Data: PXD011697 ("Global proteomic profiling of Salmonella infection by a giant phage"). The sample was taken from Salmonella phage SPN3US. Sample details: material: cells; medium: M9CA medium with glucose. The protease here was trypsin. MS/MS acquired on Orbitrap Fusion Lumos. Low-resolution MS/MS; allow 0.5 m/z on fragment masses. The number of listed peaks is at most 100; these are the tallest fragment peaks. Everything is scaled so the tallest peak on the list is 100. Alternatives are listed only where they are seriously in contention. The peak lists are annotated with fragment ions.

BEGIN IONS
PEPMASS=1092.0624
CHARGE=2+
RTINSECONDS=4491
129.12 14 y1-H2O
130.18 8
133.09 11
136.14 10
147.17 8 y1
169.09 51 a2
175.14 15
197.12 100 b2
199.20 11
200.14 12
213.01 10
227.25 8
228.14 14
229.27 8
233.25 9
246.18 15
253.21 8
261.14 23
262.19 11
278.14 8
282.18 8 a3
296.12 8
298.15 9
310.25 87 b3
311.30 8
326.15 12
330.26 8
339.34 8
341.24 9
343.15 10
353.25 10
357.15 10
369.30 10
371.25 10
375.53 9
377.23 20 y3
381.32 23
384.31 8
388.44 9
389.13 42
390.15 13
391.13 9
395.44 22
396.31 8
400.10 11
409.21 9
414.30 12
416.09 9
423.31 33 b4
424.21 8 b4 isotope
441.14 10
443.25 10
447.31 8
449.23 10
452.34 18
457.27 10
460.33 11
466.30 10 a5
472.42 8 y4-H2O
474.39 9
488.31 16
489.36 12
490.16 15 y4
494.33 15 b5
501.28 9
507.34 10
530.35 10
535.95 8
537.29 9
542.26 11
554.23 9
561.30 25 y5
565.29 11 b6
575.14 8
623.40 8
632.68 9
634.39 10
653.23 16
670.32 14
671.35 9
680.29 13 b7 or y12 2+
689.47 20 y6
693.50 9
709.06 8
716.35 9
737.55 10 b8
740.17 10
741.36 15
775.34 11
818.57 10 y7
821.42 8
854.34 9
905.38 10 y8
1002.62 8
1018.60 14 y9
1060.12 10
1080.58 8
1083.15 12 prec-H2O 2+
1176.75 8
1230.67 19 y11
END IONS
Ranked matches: {"PVILAADGSEPDLSEQALTEK": "99%"}
Mods: none
Chemical formula: C94H155N23O36
Mass error: +4.5 ppm
Matched intensity: 38%
Bonds covered: 15 of 20
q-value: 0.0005
Observed mass: 2182.110 Da
Stretches of unproven order: P1-V2, D7-G8, S9-E10, P11-D12, T19-E20